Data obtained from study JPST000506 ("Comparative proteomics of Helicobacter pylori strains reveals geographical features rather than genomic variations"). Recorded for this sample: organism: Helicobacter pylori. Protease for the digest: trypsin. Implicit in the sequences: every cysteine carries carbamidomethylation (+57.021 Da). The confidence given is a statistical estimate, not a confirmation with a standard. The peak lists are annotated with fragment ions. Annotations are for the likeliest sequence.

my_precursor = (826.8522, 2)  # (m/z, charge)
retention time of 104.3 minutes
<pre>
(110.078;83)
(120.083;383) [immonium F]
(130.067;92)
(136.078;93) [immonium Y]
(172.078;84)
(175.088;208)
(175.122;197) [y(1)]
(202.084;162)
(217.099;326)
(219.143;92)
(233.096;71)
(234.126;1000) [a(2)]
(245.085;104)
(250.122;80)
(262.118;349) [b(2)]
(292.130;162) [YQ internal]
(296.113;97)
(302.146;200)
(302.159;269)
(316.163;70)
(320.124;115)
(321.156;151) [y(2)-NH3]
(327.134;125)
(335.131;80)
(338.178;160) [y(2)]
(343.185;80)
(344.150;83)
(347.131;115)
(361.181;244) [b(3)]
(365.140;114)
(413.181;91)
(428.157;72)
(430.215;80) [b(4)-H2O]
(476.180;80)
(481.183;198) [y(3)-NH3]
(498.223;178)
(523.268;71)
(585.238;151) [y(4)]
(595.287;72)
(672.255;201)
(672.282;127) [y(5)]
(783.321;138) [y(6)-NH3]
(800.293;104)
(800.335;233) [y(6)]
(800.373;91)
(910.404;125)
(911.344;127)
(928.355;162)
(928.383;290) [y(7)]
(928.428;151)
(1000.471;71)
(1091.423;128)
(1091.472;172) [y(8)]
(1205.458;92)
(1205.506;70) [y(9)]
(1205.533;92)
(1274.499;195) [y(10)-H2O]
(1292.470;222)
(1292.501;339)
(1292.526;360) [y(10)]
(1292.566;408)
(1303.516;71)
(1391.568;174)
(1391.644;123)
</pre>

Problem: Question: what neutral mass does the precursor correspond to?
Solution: Computed: 1651.690 Da. Method: (m/z − 1.00728) × 2.

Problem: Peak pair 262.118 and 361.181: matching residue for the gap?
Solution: Observed difference: 99.063. Matching residue: valine (V). Residue mass: 99.068.

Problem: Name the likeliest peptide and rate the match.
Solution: NFVSNYQQSSCYR
Assignment confidence: secure

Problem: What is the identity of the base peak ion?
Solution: That peak, m/z 234.126, is a(2): the first 2 residues (NF), charge 1+, minus CO.